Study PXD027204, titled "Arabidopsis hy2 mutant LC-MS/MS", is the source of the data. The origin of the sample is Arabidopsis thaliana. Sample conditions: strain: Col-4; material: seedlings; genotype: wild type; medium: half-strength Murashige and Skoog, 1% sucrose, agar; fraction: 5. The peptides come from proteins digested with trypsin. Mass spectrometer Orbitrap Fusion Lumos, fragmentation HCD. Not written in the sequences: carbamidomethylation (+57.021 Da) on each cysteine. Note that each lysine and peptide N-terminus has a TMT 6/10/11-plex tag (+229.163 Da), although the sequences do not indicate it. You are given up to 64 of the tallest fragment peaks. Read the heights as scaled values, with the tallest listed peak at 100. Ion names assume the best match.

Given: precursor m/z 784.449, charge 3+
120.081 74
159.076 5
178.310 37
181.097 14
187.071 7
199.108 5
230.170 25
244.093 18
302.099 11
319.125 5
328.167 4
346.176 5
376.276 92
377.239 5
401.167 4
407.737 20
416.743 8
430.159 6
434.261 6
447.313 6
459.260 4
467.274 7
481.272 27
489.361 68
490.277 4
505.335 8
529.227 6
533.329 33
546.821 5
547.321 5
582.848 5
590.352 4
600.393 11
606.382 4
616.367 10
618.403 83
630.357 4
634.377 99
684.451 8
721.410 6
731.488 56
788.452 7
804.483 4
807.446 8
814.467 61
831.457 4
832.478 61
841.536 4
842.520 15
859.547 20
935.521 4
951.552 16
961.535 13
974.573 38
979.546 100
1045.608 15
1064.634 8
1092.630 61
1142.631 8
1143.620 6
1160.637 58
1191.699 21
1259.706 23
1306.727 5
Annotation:
120.081  imm. F
159.076  int. N(deam)A-CO
181.097  int. TP-H2O
187.071  int. N(deam)A
199.108  int. TP
230.170  whole tag
244.093  int. DQ
302.099  int. N(deam)AD
328.167  int. PTF-H2O
346.176  int. PTF
376.276  y1+
377.239  b1+
401.167  int. VN(deam)AD
430.159  int. N(deam)ADQ
434.261  b2+
459.260  int. PTFL
489.361  y2+
505.335  a3+
533.329  b3+
600.393  y3-H2O+
606.382  a4+
616.367  b4-H2O+
618.403  y3+
630.357  y9++
634.377  b4+
731.488  y4+
804.483  a6+
814.467  b6-H2O+
832.478  b6+
841.536  y5-H2O+
842.520  y5-NH3+
859.547  y5+
951.552  a7+
961.535  b7-H2O+
974.573  y6+
979.546  b7+
1045.608  y7+
1064.634  a8+
1092.630  b8+
1142.631  y8-H2O+
1143.620  y8-NH3+
1160.637  y8+
1191.699  b9+
1259.706  y9+
1306.727  b10+
Potential peptides: {"FGVTPTFLVN(deam)ADQLEIK": "99%"}
Mods: deamidation on N10
Molecular formula: C104[13C]8H177N21[15N]2O31
Matched intensity: 87%
Bond coverage: 15 of 16
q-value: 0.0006
Neutral mass: 2350.325 Da
Stretches of unproven order: P5-T6